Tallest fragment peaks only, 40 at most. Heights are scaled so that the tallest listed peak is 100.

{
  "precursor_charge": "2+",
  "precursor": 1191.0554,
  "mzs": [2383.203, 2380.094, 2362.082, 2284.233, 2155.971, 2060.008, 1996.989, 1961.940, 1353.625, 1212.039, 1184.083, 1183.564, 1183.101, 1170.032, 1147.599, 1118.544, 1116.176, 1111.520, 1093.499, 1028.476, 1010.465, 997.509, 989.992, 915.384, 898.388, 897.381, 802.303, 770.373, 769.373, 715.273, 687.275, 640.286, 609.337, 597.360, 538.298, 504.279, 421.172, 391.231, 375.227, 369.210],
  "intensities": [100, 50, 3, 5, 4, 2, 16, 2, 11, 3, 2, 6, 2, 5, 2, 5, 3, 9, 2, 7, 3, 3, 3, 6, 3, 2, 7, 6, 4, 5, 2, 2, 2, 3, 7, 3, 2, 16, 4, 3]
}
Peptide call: GYEAMYSLLGNAN[Deamidated]GAVC[Carbamidomethyl]AFPFK
Confidence: 0.85
Other possibilities: none found
Share of listed intensity explained: 27%
Bond coverage: 10 of 21
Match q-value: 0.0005
Residues the ladder does not order: G1-A4, M5-Y6, G10-A12, N13-V16, P20-K22
Ions assigned: y3 = 391.231, b4 = 421.172, y4 = 538.298, y5 = 609.337, y12-NH3^2 = 640.286, a6 = 687.275, b6 = 715.273, y6 = 769.373, b7 = 802.303, b8-H2O = 897.381, b8 = 915.384, b9-H2O = 1010.465, b9 = 1028.476, y10 = 1111.520, y13 = 1353.625

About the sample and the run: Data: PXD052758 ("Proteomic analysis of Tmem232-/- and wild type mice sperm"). The biological source of the sample is Mus musculus. Experimental condition: material: sperm from caudal epididymis; time: 8 weeks old; multiplexed genotypes: Tmem232 knockout and wild type. Proteolytic enzyme: trypsin. MS/MS acquired on timsTOF Pro. Fragments with a clear isotope pattern were recalculated as singly charged ions.